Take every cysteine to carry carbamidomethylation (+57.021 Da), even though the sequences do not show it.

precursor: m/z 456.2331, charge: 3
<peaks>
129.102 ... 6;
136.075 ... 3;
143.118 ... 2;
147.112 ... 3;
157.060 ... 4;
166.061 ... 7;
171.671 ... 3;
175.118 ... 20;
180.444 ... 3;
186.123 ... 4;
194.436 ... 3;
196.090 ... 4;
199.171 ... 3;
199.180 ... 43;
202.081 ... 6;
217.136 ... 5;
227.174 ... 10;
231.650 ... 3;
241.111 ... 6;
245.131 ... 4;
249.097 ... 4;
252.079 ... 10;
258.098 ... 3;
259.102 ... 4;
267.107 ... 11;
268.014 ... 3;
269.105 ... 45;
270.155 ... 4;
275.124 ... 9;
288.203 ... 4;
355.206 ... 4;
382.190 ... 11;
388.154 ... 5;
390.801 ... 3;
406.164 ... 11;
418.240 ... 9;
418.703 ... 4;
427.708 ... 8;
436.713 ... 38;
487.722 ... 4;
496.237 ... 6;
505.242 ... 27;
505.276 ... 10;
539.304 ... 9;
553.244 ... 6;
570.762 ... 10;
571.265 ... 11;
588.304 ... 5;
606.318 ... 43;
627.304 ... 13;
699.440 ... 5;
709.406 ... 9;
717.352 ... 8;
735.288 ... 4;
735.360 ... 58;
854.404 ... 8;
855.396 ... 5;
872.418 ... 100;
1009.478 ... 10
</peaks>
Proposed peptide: IIMHHETSGSVR
Match confidence: 99%
PTMs: none
Chemical formula: C57H95N19O18S
Matched intensity: 80%
Protein match: Candidate alpha-glucosidase Glycoside hydrolase family 97 (Fjoh_1400, A5FK37)
Residues: 411-422
Assigned peaks: 175.118 = y1, 418.240 = y4, 505.276 = y5, 606.318 = y6, 735.360 = y7, 872.418 = y8, 436.713 = y8^2, 1009.478 = y9, 505.242 = y9^2, 570.762 = y10^2, 627.304 = y11^2, 227.174 = b2, 588.304 = y6-H2O, 717.352 = y7-H2O, 854.404 = y8-H2O, 855.396 = y8-NH3, 427.708 = y8-H2O^2, 496.237 = y9-H2O^2, 199.180 = a2, 217.136 = int(IM-CO), 241.111 = int(MH-CO), 245.131 = int(IM), 249.097 = int(HE-H2O), 267.107 = int(HE), 269.105 = int(MH), 275.124 = int(HH), 382.190 = int(IMH), 406.164 = int(MHH), 571.265 = y10^2 M+1

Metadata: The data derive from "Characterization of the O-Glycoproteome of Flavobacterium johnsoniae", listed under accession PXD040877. organism=Flavobacterium johnsoniae UW101. Experimental condition: strain: UW101; extract: SDS-PAGE gel bands, trypsin digest. Cleavage enzyme: trypsin. Spectrometer: Orbitrap Fusion Lumos.